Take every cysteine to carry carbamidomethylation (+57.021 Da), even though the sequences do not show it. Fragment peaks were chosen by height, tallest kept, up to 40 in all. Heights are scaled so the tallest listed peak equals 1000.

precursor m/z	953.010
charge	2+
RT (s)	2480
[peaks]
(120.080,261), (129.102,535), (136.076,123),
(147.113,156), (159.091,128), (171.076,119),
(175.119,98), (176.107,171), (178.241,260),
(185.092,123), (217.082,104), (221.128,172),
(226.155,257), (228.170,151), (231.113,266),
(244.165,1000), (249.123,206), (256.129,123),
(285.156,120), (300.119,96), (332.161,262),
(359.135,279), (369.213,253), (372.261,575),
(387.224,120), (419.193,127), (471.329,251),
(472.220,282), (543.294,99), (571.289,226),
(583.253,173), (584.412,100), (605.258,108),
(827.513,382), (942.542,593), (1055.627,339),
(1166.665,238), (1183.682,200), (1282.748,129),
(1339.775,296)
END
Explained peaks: 147.113 is y1; 244.165 is y2; 372.261 is y3; 471.329 is y4; 584.412 is y5; 827.513 is y7; 942.542 is y8; 1055.627 is y9; 1183.682 is y10; 1282.748 is y11; 1339.775 is y12; 249.123 is b2; 129.102 is y1-H2O; 226.155 is y2-H2O; 1166.665 is y10-NH3; 231.113 is b2-H2O; 332.161 is b3-H2O; 419.193 is b4-H2O; 605.258 is b6-H2O; 221.128 is a2; 217.082 is internal SE; 228.170 is internal VK; 285.156 is internal GVQ; 359.135 is internal N(+0.98)GW; 472.220 is internal LN(+0.98)GW; 120.080 is imm F; 159.091 is imm W
Best hit: FTTSEGVQLN(+0.98)GWIVKPK
P(correct): 99%
Elemental formula: C88H137N21O26
Calculated monoisotopic mass: 1904.0044 Da
Matched intensity: 79%
Cleavages seen: 12 of 16
Observed mass: 1904.005 Da

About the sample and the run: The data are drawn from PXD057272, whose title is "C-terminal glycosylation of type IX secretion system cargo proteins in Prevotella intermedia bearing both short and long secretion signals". The sample is from Prevotella intermedia ATCC 25611 = DSM 20706. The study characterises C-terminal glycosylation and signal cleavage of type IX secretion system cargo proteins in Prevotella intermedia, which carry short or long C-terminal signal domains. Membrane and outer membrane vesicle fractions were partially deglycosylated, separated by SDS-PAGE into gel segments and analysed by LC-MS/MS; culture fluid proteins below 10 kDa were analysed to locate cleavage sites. Conditions of this sample: strain: ATCC 25611; medium: brain-heart infusion and tryptic soy broth with hemin, vitamin K and cysteine; time: 24 h growth. Enzyme used for proteolysis: trypsin. The peptides were measured on Orbitrap Fusion Lumos.